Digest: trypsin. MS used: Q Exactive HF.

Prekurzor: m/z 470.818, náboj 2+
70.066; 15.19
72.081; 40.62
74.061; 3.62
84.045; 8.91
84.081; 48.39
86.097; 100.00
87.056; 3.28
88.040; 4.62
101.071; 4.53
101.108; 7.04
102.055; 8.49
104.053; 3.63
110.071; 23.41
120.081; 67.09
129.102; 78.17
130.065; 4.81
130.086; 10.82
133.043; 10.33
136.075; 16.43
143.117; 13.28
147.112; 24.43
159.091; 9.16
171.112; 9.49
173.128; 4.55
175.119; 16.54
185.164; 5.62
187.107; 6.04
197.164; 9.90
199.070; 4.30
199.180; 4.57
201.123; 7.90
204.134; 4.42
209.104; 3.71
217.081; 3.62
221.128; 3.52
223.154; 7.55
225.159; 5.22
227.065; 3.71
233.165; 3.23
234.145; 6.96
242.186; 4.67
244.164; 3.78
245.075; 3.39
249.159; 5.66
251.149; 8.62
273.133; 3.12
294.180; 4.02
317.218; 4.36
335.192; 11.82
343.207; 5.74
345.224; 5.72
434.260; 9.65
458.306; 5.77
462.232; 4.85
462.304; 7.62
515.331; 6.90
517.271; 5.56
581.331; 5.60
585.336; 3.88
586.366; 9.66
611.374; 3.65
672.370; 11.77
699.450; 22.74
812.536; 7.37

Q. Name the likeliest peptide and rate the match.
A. KLLQIGLR (99%)

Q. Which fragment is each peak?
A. {"y1": 175.12, "y3": 345.22, "y4": 458.31, "y5": 586.37, "y6": 699.45, "y7": 812.54, "b2": 242.19, "b2-NH3": 225.16, "b4-H2O^2+": 233.17, "a1": 101.11, "prec-NH3^2+": 462.30, "Q-NH3 immonium": 84.05, "K-NH3 immonium": 84.08, "L/I immonium": 86.10, "Q immonium": 101.07}

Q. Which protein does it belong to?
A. Peptidoglycan-recognition protein (A0A7M7PV61), residues 188 to 195.

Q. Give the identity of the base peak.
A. The m/z 86.097 peak is L/I immonium, meaning the immonium ion of leucine or isoleucine.